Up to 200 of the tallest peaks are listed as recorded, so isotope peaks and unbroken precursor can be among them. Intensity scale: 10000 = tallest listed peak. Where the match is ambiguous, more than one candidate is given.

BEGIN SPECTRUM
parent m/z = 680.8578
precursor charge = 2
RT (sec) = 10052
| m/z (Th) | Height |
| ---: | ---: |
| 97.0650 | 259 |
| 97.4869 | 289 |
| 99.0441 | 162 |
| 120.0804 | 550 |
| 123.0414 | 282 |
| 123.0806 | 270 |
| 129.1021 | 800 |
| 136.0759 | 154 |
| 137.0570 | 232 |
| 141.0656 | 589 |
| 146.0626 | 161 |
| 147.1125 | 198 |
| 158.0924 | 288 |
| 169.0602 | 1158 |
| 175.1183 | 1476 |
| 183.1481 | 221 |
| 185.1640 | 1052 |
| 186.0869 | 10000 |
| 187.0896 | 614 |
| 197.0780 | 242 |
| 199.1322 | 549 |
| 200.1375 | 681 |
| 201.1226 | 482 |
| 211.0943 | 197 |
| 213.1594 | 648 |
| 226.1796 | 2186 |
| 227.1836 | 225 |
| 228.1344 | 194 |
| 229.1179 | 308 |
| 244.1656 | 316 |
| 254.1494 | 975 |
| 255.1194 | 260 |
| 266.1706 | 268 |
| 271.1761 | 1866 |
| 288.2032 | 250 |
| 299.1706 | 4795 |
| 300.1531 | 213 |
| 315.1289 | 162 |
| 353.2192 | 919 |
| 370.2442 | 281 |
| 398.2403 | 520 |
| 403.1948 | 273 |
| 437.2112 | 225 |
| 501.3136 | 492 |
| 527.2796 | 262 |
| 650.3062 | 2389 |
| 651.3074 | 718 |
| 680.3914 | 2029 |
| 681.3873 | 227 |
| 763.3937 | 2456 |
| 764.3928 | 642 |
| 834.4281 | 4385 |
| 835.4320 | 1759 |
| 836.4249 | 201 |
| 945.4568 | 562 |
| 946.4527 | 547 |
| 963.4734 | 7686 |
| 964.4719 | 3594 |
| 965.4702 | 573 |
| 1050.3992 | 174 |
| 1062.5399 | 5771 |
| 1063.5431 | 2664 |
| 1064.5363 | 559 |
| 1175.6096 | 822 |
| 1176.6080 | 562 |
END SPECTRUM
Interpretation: ANIVEALC[+45.9877]NVIR
Probability: 0.99
Explained intensity: 79% | Cleavages seen: 9 of 11 | From protein: E3 ubiquitin-protein ligase TOM1 (TOM1, Q03280) | Order not shown by the fragments: A1-N2, N9-V10
Interpreted peaks:
* 175.1183 = y1
* 288.2032 = y2
* 501.3136 = y4
* 650.3062 = y5
* 763.3937 = y6
* 834.4281 = y7
* 963.4734 = y8
* 1062.5399 = y9
* 186.0869 = b2
* 299.1706 = b3
* 398.2403 = b4
* 527.2796 = b5
* 370.2442 = y3-NH3
* 945.4568 = y8-H2O
* 169.0602 = b2-NH3
* 158.0924 = a2
* 271.1761 = a3
* 185.1640 = int(IV-CO)
* 200.1375 = int(NI-CO)
* 201.1226 = int(VE-CO)
* 213.1594 = int(IV)
* 228.1344 = int(NI)
* 229.1179 = int(VE)
* 300.1531 = int(VEA)
* 187.0896 = b2 M+1
* 651.3074 = y5 M+1
* 764.3928 = y6 M+1
* 835.4320 = y7 M+1
* 946.4527 = y8-H2O M+1
* 964.4719 = y8 M+1
* 965.4702 = y8 M+2
* 1063.5431 = y9 M+1

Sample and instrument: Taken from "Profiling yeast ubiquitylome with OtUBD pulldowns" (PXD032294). Organism(s): Saccharomyces cerevisiae. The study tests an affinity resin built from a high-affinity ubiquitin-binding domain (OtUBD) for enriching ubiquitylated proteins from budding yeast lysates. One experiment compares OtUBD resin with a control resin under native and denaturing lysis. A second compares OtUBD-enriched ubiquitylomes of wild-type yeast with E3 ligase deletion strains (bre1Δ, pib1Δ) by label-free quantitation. Sample details: material: whole cell lysate, affinity pulldown eluate; medium: YPD; time: mid-exponential phase. Proteolysis was carried out with trypsin. MS used: Q Exactive.